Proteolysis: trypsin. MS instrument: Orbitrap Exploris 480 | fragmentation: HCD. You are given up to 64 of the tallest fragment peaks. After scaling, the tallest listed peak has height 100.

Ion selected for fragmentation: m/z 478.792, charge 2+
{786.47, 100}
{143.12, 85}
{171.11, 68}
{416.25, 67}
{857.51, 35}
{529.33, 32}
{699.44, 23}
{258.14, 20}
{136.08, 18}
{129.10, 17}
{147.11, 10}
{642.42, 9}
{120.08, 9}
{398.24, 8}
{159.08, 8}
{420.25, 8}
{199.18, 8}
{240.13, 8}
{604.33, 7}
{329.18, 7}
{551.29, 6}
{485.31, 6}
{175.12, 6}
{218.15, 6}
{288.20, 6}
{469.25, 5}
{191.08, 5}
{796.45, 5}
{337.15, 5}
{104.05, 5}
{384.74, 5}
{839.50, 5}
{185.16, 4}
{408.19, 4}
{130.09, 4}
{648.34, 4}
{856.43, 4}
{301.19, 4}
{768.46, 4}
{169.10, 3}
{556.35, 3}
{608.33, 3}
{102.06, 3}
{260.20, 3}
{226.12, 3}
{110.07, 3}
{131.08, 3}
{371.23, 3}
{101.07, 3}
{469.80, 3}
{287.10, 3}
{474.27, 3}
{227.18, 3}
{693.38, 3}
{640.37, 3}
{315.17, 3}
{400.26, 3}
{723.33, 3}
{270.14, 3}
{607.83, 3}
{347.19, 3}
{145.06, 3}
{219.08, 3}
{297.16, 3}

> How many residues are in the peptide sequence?
Residues: 10.

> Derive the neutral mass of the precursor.
Taking the proton mass 1.00728 off the m/z and then multiplying by 2 gives 955.569 Da.

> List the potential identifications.
#1 VASGILPTAK [0.99]

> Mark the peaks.
  129.10 y1-H2O+
  130.09 y1-NH3+
  131.08 int AS-CO
  143.12 a2+
  145.06 int SG
  147.11 y1+
  159.08 int AS
  171.11 b2+
  199.18 int IL-CO
  218.15 y2+
  227.18 int IL
  240.13 b3-H2O+
  258.14 b3+
  270.14 int PTA
  297.16 b4-H2O+
  301.19 y3-H2O+
  315.17 b4+
  329.18 int ASGI
  371.23 int SGIL
  384.74 y8-H2O++
  398.24 y4-H2O+
  416.25 y4+
  420.25 y9-H2O++
  529.33 y5+
  642.42 y6+
  699.44 y7+
  768.46 y8-H2O+
  786.47 y8+
  839.50 y9-H2O+
  857.51 y9+